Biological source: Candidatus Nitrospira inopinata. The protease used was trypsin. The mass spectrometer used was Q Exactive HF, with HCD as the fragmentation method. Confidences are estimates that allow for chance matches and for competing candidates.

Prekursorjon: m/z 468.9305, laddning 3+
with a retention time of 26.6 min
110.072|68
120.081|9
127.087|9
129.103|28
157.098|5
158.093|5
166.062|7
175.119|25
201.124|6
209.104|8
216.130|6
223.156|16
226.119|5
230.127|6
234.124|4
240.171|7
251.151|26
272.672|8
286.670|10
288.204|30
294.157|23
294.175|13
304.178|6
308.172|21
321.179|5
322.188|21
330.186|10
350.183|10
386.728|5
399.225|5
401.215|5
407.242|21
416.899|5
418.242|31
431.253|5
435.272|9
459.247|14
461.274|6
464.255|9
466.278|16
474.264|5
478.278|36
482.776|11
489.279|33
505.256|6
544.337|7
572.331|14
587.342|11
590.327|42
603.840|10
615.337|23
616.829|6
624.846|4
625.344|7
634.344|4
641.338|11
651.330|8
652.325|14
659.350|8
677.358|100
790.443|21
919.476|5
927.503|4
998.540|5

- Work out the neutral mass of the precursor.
  1403.770 Da. Working: subtract the proton mass 1.00728 from the m/z, then multiply by 3.

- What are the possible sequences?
  * [+43.0058]-LHLAHISTAGSVR (confidence 90%)

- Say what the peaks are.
  - Imm-H, 110.072
- a(1), 129.103
- b(1), 157.098
- y(1)-17, 158.093
- y(1), 175.119
- internal IS, 201.124
- internal AH, 209.104
- internal HL-28, 223.156
- internal HL, 251.151
- b(2), 294.157
- b(5)^2, 308.172
- internal HLA, 322.188
- b(7)-18^2, 399.225
- y(4)-17, 401.215
- b(3), 407.242
- y(12)^3, 416.899
- y(4), 418.242
- internal LAHI, 435.272
- internal HLAH, 459.247
- y(9)^2, 464.255
- b(4), 478.278
- y(5), 489.279
- a(5), 587.342
- y(6), 590.327
- b(5), 615.337
- y(12)^2, 624.846
- y(7)-18, 659.350
- y(7), 677.358
- y(8), 790.443
- y(9), 927.503
- y(10), 998.540